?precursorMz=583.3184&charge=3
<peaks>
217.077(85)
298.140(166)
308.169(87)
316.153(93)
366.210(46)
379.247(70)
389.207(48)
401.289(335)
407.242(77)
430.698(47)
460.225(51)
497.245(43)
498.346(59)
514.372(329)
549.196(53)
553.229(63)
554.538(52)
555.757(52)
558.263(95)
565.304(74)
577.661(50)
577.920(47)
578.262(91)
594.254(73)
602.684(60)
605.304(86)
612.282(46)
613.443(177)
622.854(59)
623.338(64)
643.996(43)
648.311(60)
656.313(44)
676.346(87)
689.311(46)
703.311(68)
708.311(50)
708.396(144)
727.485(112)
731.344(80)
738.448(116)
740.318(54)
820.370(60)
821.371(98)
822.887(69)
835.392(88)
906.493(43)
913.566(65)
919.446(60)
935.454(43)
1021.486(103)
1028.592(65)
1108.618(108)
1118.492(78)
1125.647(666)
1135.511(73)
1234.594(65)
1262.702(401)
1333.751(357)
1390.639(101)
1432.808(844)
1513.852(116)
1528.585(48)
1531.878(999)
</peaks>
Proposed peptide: DTVVAHPDWNVILLR, probability 99%
Chemical formula: C80H126N22O22
Theoretical neutral mass: 1746.9417 Da
Precursor error: -4.8 ppm
Share of listed intensity explained: 70%
Cleavages seen: 11 of 14
From protein: UDP-glucose 4-epimerase (EDS130_LOCUS16943, A0A814UUV1)
Residues: 174-188
Order taken from the database: D1-T2, L13-R15
Annotated peaks: 298.140 is b3-H2O+ | 316.153 is b3+ | 401.289 is y3+ | 407.242 is internal VVAH | 514.372 is y4+ | 605.304 is b6-H2O+ | 612.282 is internal PDWNV | 613.443 is y5+ | 622.854 is y10-H2O++ | 623.338 is y10-NH3++ | 708.396 is y12-NH3++ | 727.485 is y6+ | 835.392 is b8+ | 913.566 is y7+ | 1021.486 is b9+ | 1028.592 is y8+ | 1108.618 is y9-NH3+ | 1118.492 is b10-NH3+ | 1125.647 is y9+ | 1135.511 is b10+ | 1234.594 is b11+ | 1262.702 is y10+ | 1333.751 is y11+ | 1432.808 is y12+ | 1513.852 is y13-H2O+ | 1531.878 is y13+

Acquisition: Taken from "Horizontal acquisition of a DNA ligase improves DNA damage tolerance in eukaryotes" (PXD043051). This sample is of Adineta vaga origin. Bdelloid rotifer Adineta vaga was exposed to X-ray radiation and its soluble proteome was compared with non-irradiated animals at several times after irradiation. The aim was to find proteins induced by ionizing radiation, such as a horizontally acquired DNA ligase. Sample conditions: material: whole animal soluble protein extract. For digestion, trypsin was used. Measurements were performed with timsTOF Pro as the instrument.